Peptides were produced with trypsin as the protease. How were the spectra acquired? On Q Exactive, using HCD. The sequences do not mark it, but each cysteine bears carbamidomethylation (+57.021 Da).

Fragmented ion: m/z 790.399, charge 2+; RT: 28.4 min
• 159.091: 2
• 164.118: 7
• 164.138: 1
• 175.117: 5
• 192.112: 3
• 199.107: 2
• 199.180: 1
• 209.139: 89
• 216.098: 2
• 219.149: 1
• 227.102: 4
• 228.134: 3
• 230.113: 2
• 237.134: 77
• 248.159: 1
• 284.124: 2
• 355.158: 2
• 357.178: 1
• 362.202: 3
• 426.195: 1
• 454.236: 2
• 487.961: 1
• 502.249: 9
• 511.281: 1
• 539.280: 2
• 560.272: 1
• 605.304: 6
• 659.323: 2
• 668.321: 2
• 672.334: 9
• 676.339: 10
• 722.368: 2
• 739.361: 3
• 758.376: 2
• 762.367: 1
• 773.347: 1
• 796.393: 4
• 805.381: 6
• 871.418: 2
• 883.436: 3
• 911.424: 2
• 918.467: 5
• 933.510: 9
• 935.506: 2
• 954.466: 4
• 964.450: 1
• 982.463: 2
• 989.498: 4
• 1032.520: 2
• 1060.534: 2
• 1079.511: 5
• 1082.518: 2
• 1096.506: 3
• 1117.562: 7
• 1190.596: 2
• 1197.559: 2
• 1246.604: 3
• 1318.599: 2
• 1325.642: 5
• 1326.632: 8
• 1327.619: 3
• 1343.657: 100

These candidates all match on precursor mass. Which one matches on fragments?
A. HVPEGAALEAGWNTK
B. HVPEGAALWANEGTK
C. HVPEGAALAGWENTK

A (HVPEGAALEAGWNTK).

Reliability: confident, 99%
Matched peaks: 159.09 [immonium W] | 199.11 [int(PE-CO)] | 209.14 [a2] | 216.10 [int(NT)] | 227.10 [int(PE)] | 237.13 [b2] | 248.16 [y2] | 284.12 [int(PEG)] | 355.16 [int(PEGA)] | 362.20 [y3] | 426.20 [int(PEGAA)] | 539.28 [int(PEGAAL)] | 605.30 [y5] | 659.32 [y6-NH3] | 672.33 [y13++] | 676.34 [y6] | 805.38 [y7] | 918.47 [y8] | 989.50 [y9] | 1032.52 [b11] | 1060.53 [y10] | 1117.56 [y11] | 1246.60 [y12] | 1325.64 [y13-H2O] | 1326.63 [y13-NH3] | 1343.66 [y13]